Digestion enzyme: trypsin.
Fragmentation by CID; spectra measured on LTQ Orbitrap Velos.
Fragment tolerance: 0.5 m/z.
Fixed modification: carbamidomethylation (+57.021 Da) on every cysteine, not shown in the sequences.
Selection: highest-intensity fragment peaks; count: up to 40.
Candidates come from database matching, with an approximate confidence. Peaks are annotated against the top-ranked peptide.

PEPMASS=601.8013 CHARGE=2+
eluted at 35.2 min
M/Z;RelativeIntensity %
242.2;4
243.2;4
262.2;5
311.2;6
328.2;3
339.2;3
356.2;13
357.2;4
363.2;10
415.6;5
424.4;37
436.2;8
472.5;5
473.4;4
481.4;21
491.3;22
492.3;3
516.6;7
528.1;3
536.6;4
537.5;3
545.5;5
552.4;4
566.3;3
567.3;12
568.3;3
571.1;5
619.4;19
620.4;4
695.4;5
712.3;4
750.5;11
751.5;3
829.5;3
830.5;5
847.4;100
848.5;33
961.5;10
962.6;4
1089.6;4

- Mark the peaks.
  262.2 y2, 363.2 y3, 491.3 y4, 619.4 y5, 750.5 y6, 847.4 y7, 424.4 y7++, 961.5 y8, 481.4 y8++, 1089.6 y10, 545.5 y10++, 242.2 b3, 356.2 b4, 712.3 b7, 829.5 y7-H2O, 339.2 b4-NH3, 436.2 b5-NH3, 566.3 b6-H2O, 567.3 b6-NH3, 695.4 b7-NH3, 328.2 a4, 357.2 b4 isotope, 492.3 y4 isotope, 568.3 b6-NH3 isotope, 620.4 y5 isotope, 751.5 y6 isotope, 848.5 y7 isotope, 962.6 y8 isotope

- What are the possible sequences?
  IGANPMQQTSR (confidence 99%)

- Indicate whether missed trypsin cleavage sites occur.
  No.

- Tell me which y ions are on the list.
  y2, y3, y4, y5, y6, y7, y8 and y10.

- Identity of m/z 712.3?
  m/z 712.3 = b7; the first 7 residues (IGANPMQ), charge 1+.